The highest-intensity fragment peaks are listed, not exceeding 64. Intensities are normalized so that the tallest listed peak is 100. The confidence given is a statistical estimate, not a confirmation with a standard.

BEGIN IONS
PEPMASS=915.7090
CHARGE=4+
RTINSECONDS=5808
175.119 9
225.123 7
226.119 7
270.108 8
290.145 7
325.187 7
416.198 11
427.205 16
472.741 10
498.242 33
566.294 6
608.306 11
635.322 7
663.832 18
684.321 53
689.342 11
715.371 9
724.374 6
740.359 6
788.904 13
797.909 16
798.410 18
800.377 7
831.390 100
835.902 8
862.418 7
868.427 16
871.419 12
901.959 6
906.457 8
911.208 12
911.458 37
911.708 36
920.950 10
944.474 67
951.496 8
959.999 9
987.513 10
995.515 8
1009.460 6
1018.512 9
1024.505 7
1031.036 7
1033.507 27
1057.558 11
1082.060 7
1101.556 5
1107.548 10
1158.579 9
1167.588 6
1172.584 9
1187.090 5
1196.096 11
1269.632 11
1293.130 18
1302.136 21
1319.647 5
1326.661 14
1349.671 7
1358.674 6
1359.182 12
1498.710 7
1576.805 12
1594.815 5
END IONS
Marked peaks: 175.119 y1, 225.123 b2-H2O, 226.119 internal PQ, 270.108 internal DGP, 290.145 y2, 325.187 internal PQV, 416.198 y6++, 427.205 y3, 472.741 y7++, 498.242 y4, 608.306 b5, 635.322 y10++, 663.832 y11++, 684.321 y5, 689.342 y19+++, 715.371 b12-H2O++, 724.374 b12++, 788.904 b13-H2O++, 797.909 b13++, 798.410 b13++ iso1, 800.377 y14++, 831.390 y6, 835.902 y15++, 862.418 y16-H2O++, 868.427 b24+++, 871.419 y16++, 901.959 b15-NH3++, 911.208 p-H2O++++, 911.458 p-NH3++++, 911.708 p-NH3++++ iso1, 920.950 y17++, 944.474 y7, 959.999 b16++, 995.515 b17++, 1024.505 y19-H2O++, 1031.036 b18++, 1033.507 y19++, 1057.558 y8, 1101.556 b20-NH3++, 1158.579 b21-H2O++, 1167.588 b21++, 1172.584 y9, 1187.090 b22-H2O++, 1196.096 b22++, 1269.632 y10, 1293.130 b24-H2O++, 1302.136 b24++, 1319.647 b11, 1326.661 y11, 1349.671 b25-H2O++, 1358.674 b25++, 1359.182 b25++ iso1, 1498.710 y13, 1576.805 b13-H2O, 1594.815 b13
Top hit: [Acetyl]-VTVEHPDKLEEKFPQVAATGDGPDIIFWAHDR (prob. 45%) or VTVEHPDK[Acetyl]LEEKFPQVAATGDGPDIIFWAHDR (prob. 15%) or VTVEHPDKLEEK[Acetyl]FPQVAATGDGPDIIFWAHDR (prob. 10%)
Observed mass: 3658.807 Da

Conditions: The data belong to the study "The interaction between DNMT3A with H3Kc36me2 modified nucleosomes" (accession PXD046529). The origin of the sample is Homo sapiens. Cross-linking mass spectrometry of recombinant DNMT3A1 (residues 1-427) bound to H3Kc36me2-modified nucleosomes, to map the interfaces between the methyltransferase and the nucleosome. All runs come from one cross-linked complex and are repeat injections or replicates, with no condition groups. Conditions of this sample: material: recombinant DNMT3A1 (1-427) in complex with H3Kc36me2 nucleosomes; treatment: EDC/sulfo-NHS cross-linking; extract: gel bands above DNMT3A1 1-427, tryptic digest. The peptides result from digestion with trypsin. The instrument used was Orbitrap Fusion Lumos.